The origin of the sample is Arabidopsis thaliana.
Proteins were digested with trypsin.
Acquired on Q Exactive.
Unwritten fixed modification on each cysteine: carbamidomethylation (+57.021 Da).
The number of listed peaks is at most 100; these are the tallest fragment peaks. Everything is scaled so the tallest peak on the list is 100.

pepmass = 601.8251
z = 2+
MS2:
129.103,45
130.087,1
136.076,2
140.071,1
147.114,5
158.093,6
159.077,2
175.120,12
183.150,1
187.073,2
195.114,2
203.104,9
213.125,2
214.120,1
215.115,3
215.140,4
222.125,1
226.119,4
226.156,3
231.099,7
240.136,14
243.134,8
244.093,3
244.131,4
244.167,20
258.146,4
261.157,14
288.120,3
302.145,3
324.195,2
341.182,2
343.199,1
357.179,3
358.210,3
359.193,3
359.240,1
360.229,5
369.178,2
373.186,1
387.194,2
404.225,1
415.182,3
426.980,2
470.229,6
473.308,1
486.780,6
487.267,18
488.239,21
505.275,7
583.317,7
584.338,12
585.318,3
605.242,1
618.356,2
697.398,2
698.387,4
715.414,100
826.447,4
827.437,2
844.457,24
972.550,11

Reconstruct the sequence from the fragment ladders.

The precursor m/z of 601.8251 at charge 2+ translates to a neutral mass of 1201.636 Da.

Starting from water plus a proton (19.018), the y series reads from the C-terminus:
y1 175.120: +156.102 = R
y3 404.225: +229.105 = a gap (could be Q + T, in either order)
y4 505.275: +101.050 = T
y5 618.356: +113.081 = L/I
y6 715.414: +97.058 = P
y7 844.457: +129.043 = E
y8 972.550: +128.093 = K
The whole peptide (MH+) lies 230.09 above the last y ion, matching a gap (could be E + T, or M + V, in either order)

The b series goes from the N-terminus, and its starting value is a proton (1.007):
b2 231.099: +230.092 = a gap (could be E + T, or M + V, in either order)
b3 359.193: +128.094 = K
b4 488.239: +129.046 = E

These singly charged ions give only part of the sequence: [gap 230.092]KEPLT[gap 229.105]R. Each L may be isoleucine.

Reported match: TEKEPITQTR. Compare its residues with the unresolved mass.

TE weighs 230.090, for the gap of 230.092.
QT weighs 229.106, for the gap of 229.105.
Calculated mass 1201.630 Da; observed 1201.636 Da.

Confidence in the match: firm
Interpreted peaks:
y6 715.414
y7 844.457
b4 488.239
y4-18 487.267
int. EK-18 240.136
y1 175.120
y8 972.550
a2 203.104
y4 505.275
b2 231.099
y1-17 158.093
y8^2 486.780
b4-18 470.229
int. EK 258.146
y7-18 826.447
y6-17 698.387
int. IT 215.140
b3 359.193
y6^2 358.210
b3-18 341.182
y5 618.356
y6-18 697.398
y7-17 827.437
y3 404.225
int. ITQ 343.199